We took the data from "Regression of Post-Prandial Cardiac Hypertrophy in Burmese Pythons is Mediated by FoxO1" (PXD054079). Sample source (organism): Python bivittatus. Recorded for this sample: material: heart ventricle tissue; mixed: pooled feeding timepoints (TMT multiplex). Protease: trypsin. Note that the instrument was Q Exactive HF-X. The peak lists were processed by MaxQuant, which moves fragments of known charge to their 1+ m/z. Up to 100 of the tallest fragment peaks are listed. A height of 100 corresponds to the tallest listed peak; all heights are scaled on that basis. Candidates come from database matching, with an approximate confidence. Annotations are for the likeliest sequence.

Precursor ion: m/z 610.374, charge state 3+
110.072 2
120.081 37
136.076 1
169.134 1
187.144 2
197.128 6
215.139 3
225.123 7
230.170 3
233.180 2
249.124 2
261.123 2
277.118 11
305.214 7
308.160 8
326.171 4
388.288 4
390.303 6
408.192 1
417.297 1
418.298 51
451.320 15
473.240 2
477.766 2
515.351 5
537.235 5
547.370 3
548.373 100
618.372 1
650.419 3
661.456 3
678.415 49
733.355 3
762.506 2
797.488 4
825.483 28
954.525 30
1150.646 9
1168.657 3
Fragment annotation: 120.08 [imm. F], 136.08 [imm. Y], 187.14 [internal LT-CO], 197.13 [internal LT-H2O], 215.14 [internal LT], 249.12 [internal FE-CO], 261.12 [internal PY], 277.12 [internal FE], 305.21 [intact tag], 390.30 [a1], 408.19 [internal PYF], 418.30 [b1], 451.32 [y1], 515.35 [b2], 537.24 [internal PYFE], 548.37 [y2], 650.42 [a3], 661.46 [y3], 678.42 [b3], 762.51 [y4], 797.49 [a4], 825.48 [b4], 954.53 [b5], 1150.65 [b7-H2O], 1168.66 [b7]
First choice: [TMTpro]-IPYFELTIPK[TMTpro]
Estimated probability: 99%
Elemental formula: C77[13C]14H143N13[15N]4O21
Calculated mass: 1828.0996 Da
Matched intensity: 90%
Backbone bonds with an ion: 9 of 9
Source protein: Apolipoprotein B-100 (APOB, A0A9F3QUS3)
Organism: Python bivittatus
Observed mass: 1828.100 Da
Order taken from the database: none